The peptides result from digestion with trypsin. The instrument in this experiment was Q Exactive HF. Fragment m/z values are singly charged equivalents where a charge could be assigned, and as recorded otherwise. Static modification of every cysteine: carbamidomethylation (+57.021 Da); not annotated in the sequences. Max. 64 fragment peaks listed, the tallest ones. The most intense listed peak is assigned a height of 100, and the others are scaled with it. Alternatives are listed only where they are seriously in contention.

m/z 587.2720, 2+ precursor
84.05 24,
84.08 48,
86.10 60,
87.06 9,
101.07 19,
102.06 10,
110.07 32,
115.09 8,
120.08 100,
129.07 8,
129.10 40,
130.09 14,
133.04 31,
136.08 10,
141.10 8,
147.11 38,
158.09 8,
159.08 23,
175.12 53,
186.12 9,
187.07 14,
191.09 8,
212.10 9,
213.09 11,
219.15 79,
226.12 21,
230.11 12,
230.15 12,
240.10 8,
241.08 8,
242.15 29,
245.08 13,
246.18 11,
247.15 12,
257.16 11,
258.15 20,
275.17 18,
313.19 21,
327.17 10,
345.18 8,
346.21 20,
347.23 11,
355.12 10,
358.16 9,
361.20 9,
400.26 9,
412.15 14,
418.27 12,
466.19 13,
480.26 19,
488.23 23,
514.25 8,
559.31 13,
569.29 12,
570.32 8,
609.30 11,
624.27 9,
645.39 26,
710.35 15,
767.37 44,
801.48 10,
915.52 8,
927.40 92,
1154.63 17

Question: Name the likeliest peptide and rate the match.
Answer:
  FVCGTEFASR [0.99]

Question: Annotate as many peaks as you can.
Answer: 84.05 (immonium E-H2O); 102.06 (immonium E); 120.08 (immonium F); 133.04 (immonium C(cam)); 158.09 (y1-NH3); 175.12 (y1); 219.15 (a2); 247.15 (b2); 480.26 (y4); 609.30 (y5); 710.35 (y6); 767.37 (y7); 927.40 (y8)